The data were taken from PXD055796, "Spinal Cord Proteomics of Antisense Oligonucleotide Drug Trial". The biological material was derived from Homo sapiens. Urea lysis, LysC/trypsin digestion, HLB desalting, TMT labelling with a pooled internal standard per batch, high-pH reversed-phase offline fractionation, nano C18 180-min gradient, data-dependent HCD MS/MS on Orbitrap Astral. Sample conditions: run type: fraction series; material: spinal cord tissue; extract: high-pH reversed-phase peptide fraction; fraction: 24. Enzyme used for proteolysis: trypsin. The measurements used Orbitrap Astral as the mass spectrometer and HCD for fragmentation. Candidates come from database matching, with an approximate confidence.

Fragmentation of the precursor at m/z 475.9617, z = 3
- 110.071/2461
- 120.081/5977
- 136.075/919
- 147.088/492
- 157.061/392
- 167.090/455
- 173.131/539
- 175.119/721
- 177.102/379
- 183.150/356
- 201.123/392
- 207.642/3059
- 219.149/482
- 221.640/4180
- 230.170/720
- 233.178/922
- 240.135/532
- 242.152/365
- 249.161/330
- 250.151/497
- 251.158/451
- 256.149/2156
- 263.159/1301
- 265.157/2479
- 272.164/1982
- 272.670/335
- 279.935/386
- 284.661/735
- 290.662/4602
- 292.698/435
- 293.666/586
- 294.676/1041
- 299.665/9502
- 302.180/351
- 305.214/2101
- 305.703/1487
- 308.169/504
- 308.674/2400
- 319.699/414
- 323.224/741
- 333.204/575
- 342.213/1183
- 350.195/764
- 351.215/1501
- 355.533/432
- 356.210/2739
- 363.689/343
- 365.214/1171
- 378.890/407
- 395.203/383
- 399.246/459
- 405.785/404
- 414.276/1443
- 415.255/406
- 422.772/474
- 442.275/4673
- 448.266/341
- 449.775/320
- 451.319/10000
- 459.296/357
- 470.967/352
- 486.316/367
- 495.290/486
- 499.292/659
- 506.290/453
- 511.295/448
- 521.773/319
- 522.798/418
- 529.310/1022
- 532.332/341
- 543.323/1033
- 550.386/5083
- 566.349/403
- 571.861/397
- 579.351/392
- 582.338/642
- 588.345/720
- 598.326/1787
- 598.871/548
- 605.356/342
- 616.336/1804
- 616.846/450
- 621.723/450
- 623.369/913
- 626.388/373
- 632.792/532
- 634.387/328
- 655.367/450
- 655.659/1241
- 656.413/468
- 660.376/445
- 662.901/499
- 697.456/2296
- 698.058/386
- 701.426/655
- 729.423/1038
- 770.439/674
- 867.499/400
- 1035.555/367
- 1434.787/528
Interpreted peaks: 451.32 -> y1, 550.39 -> y2, 697.46 -> y3, 442.28 -> b1, 221.64 -> b1 2+, 529.31 -> b2, 265.16 -> b2 2+, 616.34 -> b3, 308.67 -> b3 2+, 729.42 -> b4, 365.21 -> b4 2+, 511.30 -> b2-H2O, 256.15 -> b2-H2O 2+, 598.33 -> b3-H2O, 299.67 -> b3-H2O 2+, 356.21 -> b4-H2O 2+, 414.28 -> a1, 588.35 -> a3, 701.43 -> a4, 201.12 -> internal SL, 110.07 -> imm. H, 120.08 -> imm. F, 305.21 -> cleaved tag
Peptide call: (+304.21)-HSSLFVK(+304.21)
Confidence: 0.95
Close rivals: nothing close
Modifications: a TMTpro tag on the N-terminus and a TMTpro tag on K7
Monoisotopic mass: 1424.8637 Da
Precursor error: -0.3 ppm
Explained intensity: 57%
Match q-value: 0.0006
Protein match: Ubiquitin-protein ligase E3C (UBE3C, Q15386)
Organism: Homo sapiens
Measured neutral mass: 1424.863 Da